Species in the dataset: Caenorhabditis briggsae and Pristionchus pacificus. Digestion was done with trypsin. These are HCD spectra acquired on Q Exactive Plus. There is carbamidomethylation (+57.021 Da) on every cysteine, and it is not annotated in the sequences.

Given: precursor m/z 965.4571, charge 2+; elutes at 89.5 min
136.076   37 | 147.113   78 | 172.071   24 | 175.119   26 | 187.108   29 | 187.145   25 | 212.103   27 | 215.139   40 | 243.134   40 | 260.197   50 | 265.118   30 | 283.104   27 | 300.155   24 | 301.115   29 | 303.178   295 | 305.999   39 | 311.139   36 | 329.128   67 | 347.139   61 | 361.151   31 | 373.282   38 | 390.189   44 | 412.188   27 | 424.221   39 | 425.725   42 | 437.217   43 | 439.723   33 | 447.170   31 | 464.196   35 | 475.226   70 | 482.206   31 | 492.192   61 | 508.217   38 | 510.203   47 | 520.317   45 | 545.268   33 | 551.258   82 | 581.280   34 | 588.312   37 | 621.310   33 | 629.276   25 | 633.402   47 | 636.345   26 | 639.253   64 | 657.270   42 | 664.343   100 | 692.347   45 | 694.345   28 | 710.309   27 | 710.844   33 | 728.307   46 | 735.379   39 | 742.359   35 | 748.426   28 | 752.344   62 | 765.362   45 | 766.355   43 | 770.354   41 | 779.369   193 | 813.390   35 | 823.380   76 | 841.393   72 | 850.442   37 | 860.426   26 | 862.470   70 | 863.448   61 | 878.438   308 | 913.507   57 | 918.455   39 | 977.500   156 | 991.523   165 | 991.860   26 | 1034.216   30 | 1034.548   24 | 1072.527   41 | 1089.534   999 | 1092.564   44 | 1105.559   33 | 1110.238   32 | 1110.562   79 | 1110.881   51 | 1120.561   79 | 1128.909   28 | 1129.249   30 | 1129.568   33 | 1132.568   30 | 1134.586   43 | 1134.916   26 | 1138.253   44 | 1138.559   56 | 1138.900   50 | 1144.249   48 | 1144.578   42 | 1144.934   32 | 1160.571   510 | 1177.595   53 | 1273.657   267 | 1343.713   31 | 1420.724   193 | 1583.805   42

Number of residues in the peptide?
Peptide length = 17 residues.

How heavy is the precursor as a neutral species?
It comes to 1928.900 Da, via (m/z − 1.00728) × 2.

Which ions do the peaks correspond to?
y1 +R = 175.119 | y2 +Q = 303.178 | y4 +GD = 475.226 | y5 +L = 588.312 | y6 +F = 735.379 | y9 +PEQ = 1089.534 | y9²⁺ = 545.268 | y10 +A = 1160.571 | y11 +L = 1273.657 | y12 +F = 1420.724 | b4 = 347.139 | b5 +Y = 510.203 | b6 +F = 657.270 | b7 +L = 770.354 | b8 +A = 841.393 | b4-H2O = 329.128 | b5-H2O = 492.192 | b7-H2O = 752.344 | b8-H2O = 823.380 | a5 = 482.206 | a6 = 629.276 | a7 = 742.359 | int. TY = 265.118 | int. GDQ = 301.115 | int. YF = 311.139 | int. TYF = 412.188 | int. YFL = 424.221 | imm(Y) = 136.076

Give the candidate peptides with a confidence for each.
GGMTYFLAPEQFLGDQR (90%)

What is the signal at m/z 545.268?
m/z 545.268 = y9²⁺; the last 9 residues (PEQFLGDQR), charge 2+.

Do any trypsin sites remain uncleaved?
There are none.

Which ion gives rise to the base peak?
m/z: 1089.534 | Ion: y9 | Description: the last 9 residues (PEQFLGDQR), charge 1+